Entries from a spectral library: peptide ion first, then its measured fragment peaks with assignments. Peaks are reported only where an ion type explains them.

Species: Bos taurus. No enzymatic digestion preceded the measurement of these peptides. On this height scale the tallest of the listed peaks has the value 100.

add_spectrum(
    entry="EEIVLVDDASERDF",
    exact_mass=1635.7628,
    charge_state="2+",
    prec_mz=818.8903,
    peaks=[(231.097,12,"a2"),(259.091,24,"b2"),(354.165,11,"b3-H2O"),(372.176,29,"b3"),(453.233,10,"b4-H2O"),(471.245,21,"b4"),(680.845,12,"y12-H2O++"),(839.351,12,"y7"),(954.380,45,"y8"),(1053.435,86,"y9"),(1166.523,100,"y10"),(1265.596,37,"y11")]
)
Confidence: 0.99

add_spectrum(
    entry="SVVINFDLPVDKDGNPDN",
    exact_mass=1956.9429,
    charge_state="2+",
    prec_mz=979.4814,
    peaks=[(120.080,3,"imm F"),(159.113,5,"a2"),(187.107,18,"b2"),(213.086,8,"internal PD"),(286.175,38,"b3"),(327.202,5,"internal VIN"),(345.139,37,"y3"),(371.263,5,"a4"),(399.258,6,"b4"),(490.228,6,"internal INFD"),(775.396,7,"b7"),(874.346,8,"y8"),(1070.471,100,"y10"),(1183.558,16,"y11"),(1298.586,25,"y12"),(1445.652,23,"y13"),(1559.692,37,"y14"),(1613.819,17,"b15"),(1614.813,31,"b15 iso1")]
)
Confidence: 0.99